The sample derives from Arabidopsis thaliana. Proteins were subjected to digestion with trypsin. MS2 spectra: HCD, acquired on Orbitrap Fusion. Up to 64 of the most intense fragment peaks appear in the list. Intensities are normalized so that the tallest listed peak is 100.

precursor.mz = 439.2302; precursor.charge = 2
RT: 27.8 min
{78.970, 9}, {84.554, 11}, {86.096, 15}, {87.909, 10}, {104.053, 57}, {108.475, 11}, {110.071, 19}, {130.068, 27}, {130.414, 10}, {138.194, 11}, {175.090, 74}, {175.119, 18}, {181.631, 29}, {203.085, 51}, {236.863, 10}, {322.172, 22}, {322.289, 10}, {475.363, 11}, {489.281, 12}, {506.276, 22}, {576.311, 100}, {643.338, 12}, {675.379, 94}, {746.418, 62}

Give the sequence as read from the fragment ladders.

Precursor m/z 439.2302 at 2+ works out to 876.446 Da neutral mass.

In the y series, reading runs from the C-terminus and begins at water plus a proton (19.018):
y1 175.119: +156.101 = R
y 489.281: +314.162 = a mass that would fit K + W
y 576.311: +87.030 = S
y 675.379: +99.068 = V
y 746.418: +71.039 = A
Between the last y ion and the whole peptide (MH+): 131.04 = M

So far the sequence reads MAVS[gap 314.162]R, with masses in place of the unread parts.

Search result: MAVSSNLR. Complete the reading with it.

314.162 Da is SNL, whose residues add up to 314.159.
Whole peptide: calculated 876.449 Da, measured 876.446.

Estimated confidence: 0.99
Fragment matches: 86.10 Imm-L/I, 104.05 Imm-M, 175.09 a2, 175.12 y1, 203.09 b2, 489.28 y4, 576.31 y5, 675.38 y6, 746.42 y7